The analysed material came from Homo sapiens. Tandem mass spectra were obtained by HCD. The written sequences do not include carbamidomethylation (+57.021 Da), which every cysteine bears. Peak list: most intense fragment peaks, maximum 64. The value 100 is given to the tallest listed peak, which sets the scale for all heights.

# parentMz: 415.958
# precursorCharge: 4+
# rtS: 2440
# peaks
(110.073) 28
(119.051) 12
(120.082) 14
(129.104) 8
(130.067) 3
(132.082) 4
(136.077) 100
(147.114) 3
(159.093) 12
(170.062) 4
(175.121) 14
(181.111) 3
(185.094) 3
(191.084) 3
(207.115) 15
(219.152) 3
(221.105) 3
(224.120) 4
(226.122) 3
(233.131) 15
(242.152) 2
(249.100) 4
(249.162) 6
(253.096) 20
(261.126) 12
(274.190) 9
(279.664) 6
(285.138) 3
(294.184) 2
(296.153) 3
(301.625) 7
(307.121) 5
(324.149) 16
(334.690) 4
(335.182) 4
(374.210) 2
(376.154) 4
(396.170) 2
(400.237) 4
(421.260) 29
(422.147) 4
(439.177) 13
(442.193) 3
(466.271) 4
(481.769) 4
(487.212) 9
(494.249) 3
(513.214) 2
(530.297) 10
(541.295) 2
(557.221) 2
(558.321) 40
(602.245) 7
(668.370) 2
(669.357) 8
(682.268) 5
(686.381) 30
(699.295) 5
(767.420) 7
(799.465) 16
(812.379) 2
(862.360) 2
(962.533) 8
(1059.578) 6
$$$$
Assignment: YWHDPYIQHFVR
Certainty: almost certain
Chemical formula: C81H105N21O18 | Theoretical neutral mass: 1659.7946 Da | Intensity explained: 79% | Bond coverage: 9 of 11 | From protein: Leucine carboxyl methyltransferase 1 (LCMT1, Q9UIC8) | Residues: 45-56 | Species: Homo sapiens | Measured neutral mass: 1659.803 Da | Stretches of unproven order: Y1-H3
Explained peaks: {"110.07": "Imm-H", "120.08": "Imm-F", "136.08": "Imm-Y", "159.09": "Imm-W", "175.12": "y1", "233.13": "internal PY-CO", "242.15": "internal IQ", "253.10": "internal HD", "261.13": "internal PY", "274.19": "y2", "279.66": "y4++", "285.14": "internal HF", "296.15": "internal WH-CO", "301.63": "b4++", "324.15": "internal WH", "335.18": "y5-NH3++", "374.21": "internal PYI", "376.15": "internal DPY", "400.24": "y6++", "421.26": "y3", "439.18": "internal WHD", "481.77": "y7++", "487.21": "b3", "513.21": "internal HDPY", "530.30": "y8++", "541.30": "y4-NH3", "558.32": "y4", "602.25": "b4", "669.36": "y5-NH3", "686.38": "y5", "699.30": "b5", "799.47": "y6", "862.36": "b6", "962.53": "y7", "1059.58": "y8"}